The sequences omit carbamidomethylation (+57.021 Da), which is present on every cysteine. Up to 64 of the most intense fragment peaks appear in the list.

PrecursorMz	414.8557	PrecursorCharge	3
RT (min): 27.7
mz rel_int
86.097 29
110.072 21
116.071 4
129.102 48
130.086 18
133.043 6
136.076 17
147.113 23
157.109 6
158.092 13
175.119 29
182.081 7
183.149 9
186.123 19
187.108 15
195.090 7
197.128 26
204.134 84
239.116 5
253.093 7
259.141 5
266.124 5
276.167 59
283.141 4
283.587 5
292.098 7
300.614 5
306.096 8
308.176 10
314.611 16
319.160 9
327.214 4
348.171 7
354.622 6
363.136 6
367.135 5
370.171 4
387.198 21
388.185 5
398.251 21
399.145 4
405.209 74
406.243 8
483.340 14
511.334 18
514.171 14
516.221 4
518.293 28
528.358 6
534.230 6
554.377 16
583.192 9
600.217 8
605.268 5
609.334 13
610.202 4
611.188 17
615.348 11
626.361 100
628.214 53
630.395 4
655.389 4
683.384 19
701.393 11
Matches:
1) CTHDNPLETR (confident)
PTMs: only the fixed ones | Formula: C49H79N17O19S | Theoretical neutral mass: 1241.5459 Da | Bond coverage: 7 of 9 | Stretches of unproven order: C1-H3
Marked peaks: y3 (405.209) | y2 (276.167) | b5 (628.214) | L/I immonium (86.097) | y1 (175.119) | y4 (518.293) | H immonium (110.072) | y3-H2O (387.198) | b5-NH3 (611.188) | b5^2 (314.611) | b4 (514.171) | y1-NH3 (158.092) | y5 (615.348) | y5^2 (308.176) | b5-NH3^2 (306.096) | a5 (600.217) | internal HD (253.093) | a1 (133.043) | y1-H2O (157.109) | b6^2 (363.136) | b6-NH3^2 (354.622) | y2-NH3 (259.141) | internal TH (239.116) | internal HDN (367.135) | y3-NH3 (388.185) | b5-H2O (610.202) | b3 (399.145)

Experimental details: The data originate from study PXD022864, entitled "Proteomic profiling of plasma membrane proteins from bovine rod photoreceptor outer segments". Species listed for the study: Bos taurus and Mus musculus. The sample: material: retina serial section; section number: 3. The proteins had been digested by trypsin. Recorded with HCD fragmentation (instrument: Q Exactive HF).